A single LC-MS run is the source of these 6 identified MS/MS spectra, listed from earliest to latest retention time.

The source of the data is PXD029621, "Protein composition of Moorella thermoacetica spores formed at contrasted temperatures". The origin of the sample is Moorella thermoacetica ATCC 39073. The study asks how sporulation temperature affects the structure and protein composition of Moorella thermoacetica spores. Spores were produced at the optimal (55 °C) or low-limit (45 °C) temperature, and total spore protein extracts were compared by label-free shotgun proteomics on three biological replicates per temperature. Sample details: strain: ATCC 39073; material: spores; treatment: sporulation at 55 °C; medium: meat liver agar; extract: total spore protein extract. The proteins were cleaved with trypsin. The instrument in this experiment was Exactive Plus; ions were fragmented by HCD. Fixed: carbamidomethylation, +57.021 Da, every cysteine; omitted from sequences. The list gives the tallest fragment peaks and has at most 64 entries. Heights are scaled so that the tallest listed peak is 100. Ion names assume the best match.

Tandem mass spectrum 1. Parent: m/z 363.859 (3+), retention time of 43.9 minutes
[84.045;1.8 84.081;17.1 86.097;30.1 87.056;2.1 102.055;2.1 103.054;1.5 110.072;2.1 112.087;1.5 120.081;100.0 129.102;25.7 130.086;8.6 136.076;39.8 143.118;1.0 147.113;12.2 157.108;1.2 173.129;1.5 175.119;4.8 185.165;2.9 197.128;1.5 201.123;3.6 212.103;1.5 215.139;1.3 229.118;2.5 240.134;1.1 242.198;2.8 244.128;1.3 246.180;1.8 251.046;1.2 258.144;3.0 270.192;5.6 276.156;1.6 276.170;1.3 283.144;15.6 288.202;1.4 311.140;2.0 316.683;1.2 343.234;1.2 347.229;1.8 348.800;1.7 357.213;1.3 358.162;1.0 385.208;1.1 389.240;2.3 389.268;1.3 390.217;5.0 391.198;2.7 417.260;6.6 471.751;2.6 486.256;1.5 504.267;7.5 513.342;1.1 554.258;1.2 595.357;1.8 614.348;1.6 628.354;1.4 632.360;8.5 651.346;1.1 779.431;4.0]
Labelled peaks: 120.081: F immonium | 136.076: Y immonium | 86.097: L/I immonium | 129.102: y1-H2O | 84.081: K-NH3 immonium | 283.144: a2 | 147.113: y1 | 130.086: y1-NH3 | 632.360: y5 | 504.267: y4 | 390.217: y6^2 | 779.431: y6 | 201.123: int DL-CO | 258.144: y2-H2O | 391.198: int FKD | 471.751: y7^2 | 229.118: int DL | 389.240: y3 | 102.055: E immonium | 311.140: b2 | 84.045: E-H2O immonium | 276.156: y2 | 614.348: y5-H2O | 486.256: y4-H2O | 357.213: int KDL | 244.128: int KD | 276.170: int FK | 316.683: y5^2 | 554.258: int YFKD | 358.162: int DLE
Proposed sequence: FYFKDLEK (secure, 99%)
Monoisotopic mass: 1088.5542 Da | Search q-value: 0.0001

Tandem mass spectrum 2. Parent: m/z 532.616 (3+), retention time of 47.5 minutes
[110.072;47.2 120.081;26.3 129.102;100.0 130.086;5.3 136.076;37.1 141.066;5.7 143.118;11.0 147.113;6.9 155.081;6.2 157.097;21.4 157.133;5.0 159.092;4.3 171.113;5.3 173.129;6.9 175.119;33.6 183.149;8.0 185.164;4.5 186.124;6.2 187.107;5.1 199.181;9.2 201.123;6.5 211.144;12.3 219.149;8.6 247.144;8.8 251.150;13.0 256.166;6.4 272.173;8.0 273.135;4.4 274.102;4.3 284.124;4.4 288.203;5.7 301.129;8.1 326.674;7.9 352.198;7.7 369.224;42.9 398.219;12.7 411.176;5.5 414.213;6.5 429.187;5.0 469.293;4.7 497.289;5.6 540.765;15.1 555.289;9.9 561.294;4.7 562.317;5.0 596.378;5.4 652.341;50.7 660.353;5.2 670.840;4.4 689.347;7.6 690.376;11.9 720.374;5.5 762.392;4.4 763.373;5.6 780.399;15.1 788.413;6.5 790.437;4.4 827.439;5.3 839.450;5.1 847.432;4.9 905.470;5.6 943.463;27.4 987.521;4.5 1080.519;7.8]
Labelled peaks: 129.102: a2 | 652.341: y6 | 110.072: H immonium | 369.224: y3 | 136.076: Y immonium | 175.119: y1 | 943.463: y8 | 120.081: F immonium | 157.097: b2 | 540.765: y9^2 | 780.399: y7 | 251.150: int LH | 398.219: int FLH | 555.289: y5 | 247.144: int VF | 219.149: int VF-CO | 301.129: int HY | 272.173: y2 | 326.674: y6^2 | 1080.519: y9 | 352.198: y3-NH3 | 414.213: int LHY | 256.166: b3 | 155.081: int PG | 497.289: int VFLH | 763.373: y7-NH3 | 720.374: y12^2 | 429.187: int HYQ | 284.124: int PGE | 273.135: int HY-CO | 762.392: y7-H2O | 670.840: y11^2
Proposed sequence: GVVFLHYQPGEPPR (secure, 99%)
Monoisotopic mass: 1594.8256 Da | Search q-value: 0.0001

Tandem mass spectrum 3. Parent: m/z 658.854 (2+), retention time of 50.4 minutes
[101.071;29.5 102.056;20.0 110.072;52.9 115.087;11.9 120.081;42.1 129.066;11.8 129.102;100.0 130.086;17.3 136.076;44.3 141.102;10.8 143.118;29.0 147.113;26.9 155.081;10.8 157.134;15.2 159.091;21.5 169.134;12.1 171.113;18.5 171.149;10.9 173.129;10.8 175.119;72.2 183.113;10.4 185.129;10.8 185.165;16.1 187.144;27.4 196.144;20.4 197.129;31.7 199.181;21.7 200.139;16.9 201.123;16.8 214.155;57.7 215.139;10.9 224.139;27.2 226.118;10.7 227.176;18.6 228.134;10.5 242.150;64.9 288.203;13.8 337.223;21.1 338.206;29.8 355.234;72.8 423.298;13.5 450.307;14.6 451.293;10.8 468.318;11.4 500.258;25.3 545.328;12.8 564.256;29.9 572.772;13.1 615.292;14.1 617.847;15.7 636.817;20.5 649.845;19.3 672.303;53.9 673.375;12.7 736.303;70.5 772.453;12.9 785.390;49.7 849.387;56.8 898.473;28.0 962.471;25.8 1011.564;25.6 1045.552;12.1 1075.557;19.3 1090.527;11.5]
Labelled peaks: 355.234: b3 | 175.119: y1 | 736.303: y8 | 242.150: b2 | 214.155: a2 | 849.387: y9 | 672.303: y8-CH4SO | 785.390: y9-CH4SO | 564.256: y6 | 338.206: b3-NH3 | 101.071: a1 | 898.473: y10-CH4SO | 224.139: b2-H2O | 962.471: y10 | 1011.564: y11-CH4SO | 500.258: y6-CH4SO | 337.223: b3-H2O | 649.845: parent-H2O^2 | 1075.557: y11 | 450.307: b4-H2O | 468.318: b4 | 451.293: b4-NH3
Proposed sequence: QLLILGDGM[Oxidation]GAGR (secure, 99%)
Monoisotopic mass: 1315.6918 Da | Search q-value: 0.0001

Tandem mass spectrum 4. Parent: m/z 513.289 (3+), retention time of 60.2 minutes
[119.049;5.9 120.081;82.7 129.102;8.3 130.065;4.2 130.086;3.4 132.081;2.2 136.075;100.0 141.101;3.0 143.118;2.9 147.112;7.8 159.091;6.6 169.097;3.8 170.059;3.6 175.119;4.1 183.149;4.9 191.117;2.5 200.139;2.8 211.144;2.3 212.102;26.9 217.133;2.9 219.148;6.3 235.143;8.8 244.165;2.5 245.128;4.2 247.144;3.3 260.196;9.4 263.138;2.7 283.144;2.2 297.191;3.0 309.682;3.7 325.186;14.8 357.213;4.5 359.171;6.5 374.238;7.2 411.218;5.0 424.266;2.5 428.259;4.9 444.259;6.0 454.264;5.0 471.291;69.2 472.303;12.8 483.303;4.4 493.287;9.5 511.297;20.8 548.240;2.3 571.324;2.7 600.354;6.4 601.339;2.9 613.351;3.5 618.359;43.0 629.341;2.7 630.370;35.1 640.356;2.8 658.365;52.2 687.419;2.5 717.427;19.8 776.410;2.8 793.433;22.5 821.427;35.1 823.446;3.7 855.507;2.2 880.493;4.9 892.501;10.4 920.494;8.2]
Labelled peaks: 136.075: Y immonium | 120.081: F immonium | 471.291: y4 | 658.365: b6 | 618.359: y5 | 630.370: a6 | 821.427: b7 | 212.102: int PN | 793.433: a7 | 511.297: b5 | 717.427: y6 | 325.186: int PNI | 892.501: a8 | 493.287: b5-H2O | 260.196: y2 | 235.143: int YV-CO | 129.102: y1-H2O | 920.494: b8 | 147.112: y1 | 374.238: y3 | 359.171: int FPN | 411.218: b7^2 | 454.264: y4-NH3 | 880.493: y7 | 183.149: int PL-CO | 357.213: y3-NH3 | 483.303: a5 | 245.128: int FP | 175.119: b3-H2O^2 | 309.682: y5^2 | 130.086: y1-NH3 | 247.144: b5-H2O^2 | 217.133: int FP-CO | 640.356: b6-H2O | 263.138: int YV | 424.266: b4 | 211.144: int PL
Proposed sequence: RPLGSFYVFPNIK (secure, 99%)
Monoisotopic mass: 1536.8453 Da | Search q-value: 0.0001

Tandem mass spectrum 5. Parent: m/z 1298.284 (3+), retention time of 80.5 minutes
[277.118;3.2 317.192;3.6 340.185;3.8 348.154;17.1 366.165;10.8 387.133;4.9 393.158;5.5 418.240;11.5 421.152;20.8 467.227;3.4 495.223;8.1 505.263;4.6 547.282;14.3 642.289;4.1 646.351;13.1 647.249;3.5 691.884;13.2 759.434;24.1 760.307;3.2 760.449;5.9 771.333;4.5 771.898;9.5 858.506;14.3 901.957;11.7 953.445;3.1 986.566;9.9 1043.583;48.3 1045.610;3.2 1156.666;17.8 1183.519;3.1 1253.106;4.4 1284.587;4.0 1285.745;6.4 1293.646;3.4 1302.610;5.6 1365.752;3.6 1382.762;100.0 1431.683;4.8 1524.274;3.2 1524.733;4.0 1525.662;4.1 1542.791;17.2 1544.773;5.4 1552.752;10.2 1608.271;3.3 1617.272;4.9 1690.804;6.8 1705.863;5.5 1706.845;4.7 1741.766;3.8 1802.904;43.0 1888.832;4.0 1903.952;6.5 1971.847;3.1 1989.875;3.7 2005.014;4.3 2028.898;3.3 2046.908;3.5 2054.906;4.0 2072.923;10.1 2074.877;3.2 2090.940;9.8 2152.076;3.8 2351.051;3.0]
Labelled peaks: 1382.762: y13 | 1043.583: y10 | 1802.904: y16 | 759.434: y7 | 421.152: int PYC | 1156.666: y11 | 1542.791: y14 | 348.154: b3-H2O | 547.282: y5 | 858.506: y8 | 691.884: y13^2 | 646.351: y6 | 901.957: y16^2 | 418.240: y4 | 366.165: b3 | 1552.752: y29^2 | 2072.923: b19-H2O | 986.566: y9 | 2090.940: b19 | 771.898: y14^2 | 495.223: b4-H2O | 1690.804: y31^2 | 1903.952: y17 | 1705.863: y15 | 1617.272: y30^2 | 387.133: int CPE | 771.333: b6-H2O | 1253.106: y22^2 | 2005.014: y18 | 642.289: b5-H2O | 1888.832: b17 | 1741.766: b16 | 2152.076: y19 | 340.185: int PEL | 1989.875: b18 | 317.192: y3 | 647.249: int PYCPE | 1608.271: y30-H2O^2 | 277.118: int FE | 2351.051: b21
Proposed sequence: TYTFFEGGETGVVHTDFTTPYCPELGQVLVETAAR (secure, 99%)
Monoisotopic mass: 3891.8302 Da | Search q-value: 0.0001

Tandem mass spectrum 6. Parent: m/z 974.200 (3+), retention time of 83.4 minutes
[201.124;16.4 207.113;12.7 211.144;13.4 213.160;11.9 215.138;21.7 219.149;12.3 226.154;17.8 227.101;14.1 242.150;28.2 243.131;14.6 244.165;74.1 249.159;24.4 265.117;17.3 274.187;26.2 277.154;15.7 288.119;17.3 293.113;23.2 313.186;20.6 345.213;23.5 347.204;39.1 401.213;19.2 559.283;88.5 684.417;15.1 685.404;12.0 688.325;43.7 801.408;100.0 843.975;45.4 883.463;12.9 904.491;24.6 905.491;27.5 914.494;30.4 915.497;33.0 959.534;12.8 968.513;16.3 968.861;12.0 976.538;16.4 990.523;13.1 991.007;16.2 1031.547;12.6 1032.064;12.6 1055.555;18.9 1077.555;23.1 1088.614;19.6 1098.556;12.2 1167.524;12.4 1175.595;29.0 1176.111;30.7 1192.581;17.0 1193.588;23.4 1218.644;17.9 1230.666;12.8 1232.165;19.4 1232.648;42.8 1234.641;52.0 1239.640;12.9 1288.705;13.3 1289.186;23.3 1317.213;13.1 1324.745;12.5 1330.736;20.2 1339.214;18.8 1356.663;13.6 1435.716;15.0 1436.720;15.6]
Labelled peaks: 244.165: y2 | 1234.641: b11 | 843.975: y15^2 | 1175.595: b21^2 | 242.150: int LAG | 345.213: y3 | 1339.214: b24^2 | 226.154: y2-H2O | 968.513: parent-NH3^3 | 1288.705: b23^2 | 990.523: b17^2 | 883.463: b15^2
Proposed sequence: AVPLPIREENDFRLDVDELAGLITPK (probable, 90%)
Monoisotopic mass: 2919.5706 Da | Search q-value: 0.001